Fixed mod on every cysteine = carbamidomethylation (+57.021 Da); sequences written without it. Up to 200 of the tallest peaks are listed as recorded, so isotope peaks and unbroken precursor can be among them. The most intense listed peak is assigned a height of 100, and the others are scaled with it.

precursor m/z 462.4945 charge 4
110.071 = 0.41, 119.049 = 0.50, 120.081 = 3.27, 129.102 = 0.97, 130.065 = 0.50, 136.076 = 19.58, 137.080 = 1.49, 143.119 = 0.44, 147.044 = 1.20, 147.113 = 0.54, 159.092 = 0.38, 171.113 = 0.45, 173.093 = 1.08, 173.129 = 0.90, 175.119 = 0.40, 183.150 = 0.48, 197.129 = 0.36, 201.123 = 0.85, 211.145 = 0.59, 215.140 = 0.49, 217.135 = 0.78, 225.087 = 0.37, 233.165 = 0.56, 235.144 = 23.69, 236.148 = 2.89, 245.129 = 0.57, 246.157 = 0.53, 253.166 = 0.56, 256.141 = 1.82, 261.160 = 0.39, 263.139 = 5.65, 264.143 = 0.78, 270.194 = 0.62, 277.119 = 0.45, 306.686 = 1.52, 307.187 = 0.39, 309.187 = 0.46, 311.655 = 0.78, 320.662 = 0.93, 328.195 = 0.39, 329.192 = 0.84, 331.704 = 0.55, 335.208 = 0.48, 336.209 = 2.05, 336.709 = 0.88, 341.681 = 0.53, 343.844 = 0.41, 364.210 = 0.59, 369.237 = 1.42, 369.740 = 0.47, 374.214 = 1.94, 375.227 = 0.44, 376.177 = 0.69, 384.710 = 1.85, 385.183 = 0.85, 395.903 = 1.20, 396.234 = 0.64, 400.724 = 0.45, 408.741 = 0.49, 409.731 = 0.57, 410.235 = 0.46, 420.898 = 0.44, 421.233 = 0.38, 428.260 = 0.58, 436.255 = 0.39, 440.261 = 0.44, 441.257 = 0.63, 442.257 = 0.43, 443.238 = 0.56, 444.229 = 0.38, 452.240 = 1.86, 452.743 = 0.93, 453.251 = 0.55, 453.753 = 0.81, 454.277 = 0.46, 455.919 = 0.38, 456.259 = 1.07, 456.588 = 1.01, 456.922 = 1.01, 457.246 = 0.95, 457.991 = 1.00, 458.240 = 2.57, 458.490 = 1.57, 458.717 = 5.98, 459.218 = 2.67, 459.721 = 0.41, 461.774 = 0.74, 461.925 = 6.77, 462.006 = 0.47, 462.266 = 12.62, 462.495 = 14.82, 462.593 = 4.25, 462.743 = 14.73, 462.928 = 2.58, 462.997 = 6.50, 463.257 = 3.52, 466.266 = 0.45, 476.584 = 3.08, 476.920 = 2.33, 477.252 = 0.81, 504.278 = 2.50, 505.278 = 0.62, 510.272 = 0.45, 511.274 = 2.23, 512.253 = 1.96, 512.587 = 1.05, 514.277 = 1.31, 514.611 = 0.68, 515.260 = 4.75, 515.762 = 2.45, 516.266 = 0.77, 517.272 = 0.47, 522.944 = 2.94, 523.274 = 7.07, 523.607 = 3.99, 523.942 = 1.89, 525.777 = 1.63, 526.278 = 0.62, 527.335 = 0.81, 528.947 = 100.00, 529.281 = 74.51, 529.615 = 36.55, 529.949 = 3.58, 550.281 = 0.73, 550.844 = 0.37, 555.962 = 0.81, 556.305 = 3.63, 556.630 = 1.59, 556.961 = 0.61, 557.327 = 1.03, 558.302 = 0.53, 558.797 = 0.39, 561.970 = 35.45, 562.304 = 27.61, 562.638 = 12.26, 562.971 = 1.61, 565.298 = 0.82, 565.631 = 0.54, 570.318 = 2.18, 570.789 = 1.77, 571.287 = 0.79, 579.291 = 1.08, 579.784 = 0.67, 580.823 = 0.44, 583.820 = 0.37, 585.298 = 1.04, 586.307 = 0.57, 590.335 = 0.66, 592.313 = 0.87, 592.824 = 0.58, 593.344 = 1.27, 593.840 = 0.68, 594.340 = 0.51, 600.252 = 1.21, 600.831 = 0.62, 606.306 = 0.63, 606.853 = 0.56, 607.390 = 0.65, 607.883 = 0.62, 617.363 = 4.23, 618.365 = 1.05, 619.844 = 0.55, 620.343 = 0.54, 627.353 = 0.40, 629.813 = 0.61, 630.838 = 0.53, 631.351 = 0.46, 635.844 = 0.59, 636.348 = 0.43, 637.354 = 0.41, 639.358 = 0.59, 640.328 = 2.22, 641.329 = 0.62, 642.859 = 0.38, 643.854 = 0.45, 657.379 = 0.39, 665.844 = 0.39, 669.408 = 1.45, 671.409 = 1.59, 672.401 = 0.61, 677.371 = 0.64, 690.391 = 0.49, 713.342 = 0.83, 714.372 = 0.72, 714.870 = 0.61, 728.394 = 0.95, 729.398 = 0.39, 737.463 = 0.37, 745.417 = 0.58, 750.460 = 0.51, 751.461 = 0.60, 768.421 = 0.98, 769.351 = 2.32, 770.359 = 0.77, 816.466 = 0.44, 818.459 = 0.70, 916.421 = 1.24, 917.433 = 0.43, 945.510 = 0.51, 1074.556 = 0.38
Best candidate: YVGRLTQLFEEHQAR (99%)
Modified residues: none | Monoisotopic mass: 1845.9486 Da | Precursor mass error: +0.2 ppm | Measured neutral mass: 1845.949 Da | Order not fixed by the main ion series: G3-L5
Annotated peaks: y1+ 175.119, y2+ 246.157, y3+ 374.214, y4+ 511.274, y4++ 256.141, y5++ 320.662, y6++ 385.183, y7+ 916.421, y7++ 458.717, y8++ 515.260, y8+++ 343.844, y9++ 579.291, y10++ 629.813, y13+++ 528.947, y14+++ 561.970, b2+ 263.139, b6+ 690.391, b7+ 818.459, b7++ 409.731, y5-H2O++ 311.655, y6-H2O++ 376.177, b2-H2O+ 245.129, b7-H2O++ 400.724, a2+ 235.144, p-H2O++++ 457.991, p-NH3++++ 458.240, p++++ 462.495, int(LT-H2O) 197.129, int(LT) 215.140, int(LF-CO) 233.165, int(LF) 261.160, int(RL) 270.194, int(FE) 277.119, int(GRLT) 428.260, immonium H 110.071, immonium F 120.081, immonium Y 136.076, immonium Y isotope 137.080, a2+ isotope 236.148, b2+ isotope 264.143, b7++ isotope 410.235, p-NH3++++ isotope 458.490, y7++ isotope 459.218, y7++ 2nd isotope 459.721, p++++ isotope 462.743, p++++ 2nd isotope 462.997, y8++ isotope 515.762, y8++ 2nd isotope 516.266, y13+++ isotope 529.281, y13+++ 2nd isotope 529.615, y13+++ 3rd isotope 529.949, y14+++ isotope 562.304, y14+++ 2nd isotope 562.638, y14+++ 3rd isotope 562.971

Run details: Sample details: run type: standard. How were the ions fragmented? By HCD. The sample consists of synthetic peptides.